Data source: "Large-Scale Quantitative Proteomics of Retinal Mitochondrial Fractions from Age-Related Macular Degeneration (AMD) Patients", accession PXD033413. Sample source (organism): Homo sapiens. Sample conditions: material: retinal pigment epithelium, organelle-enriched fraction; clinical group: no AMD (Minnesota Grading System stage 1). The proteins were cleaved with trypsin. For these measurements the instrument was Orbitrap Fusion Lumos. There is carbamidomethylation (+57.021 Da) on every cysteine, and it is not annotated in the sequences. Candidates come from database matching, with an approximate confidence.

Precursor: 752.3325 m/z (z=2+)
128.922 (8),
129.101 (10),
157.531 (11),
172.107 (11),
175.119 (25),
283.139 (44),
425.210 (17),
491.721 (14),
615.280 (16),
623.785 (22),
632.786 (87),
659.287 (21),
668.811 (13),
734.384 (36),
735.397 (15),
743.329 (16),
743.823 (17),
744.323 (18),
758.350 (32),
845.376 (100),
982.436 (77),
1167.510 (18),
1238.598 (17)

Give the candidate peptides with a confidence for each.
#1 (-17.03)-QGAPGQHSGFEYSR - confident, 99%

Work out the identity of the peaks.
175.119 -> y1, 283.139 -> int PGQ, 425.210 -> y3, 491.721 -> y8^2, 623.785 -> y11-H2O^2, 632.786 -> y11^2, 659.287 -> b7, 743.329 -> p-H2O^2, 743.823 -> p-NH3^2, 744.323 -> p-NH3^2 13C, 758.350 -> y6, 845.376 -> y7, 982.436 -> y8, 1167.510 -> y10

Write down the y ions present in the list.
y1, y3, y6, y7, y8, y10 and y11.

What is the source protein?
Cystathionine gamma-lyase (CTH, P32929), residues 49 to 62.

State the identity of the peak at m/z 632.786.
That peak, m/z 632.786, is y11^2: the last 11 residues (PGQHSGFEYSR), charge 2+.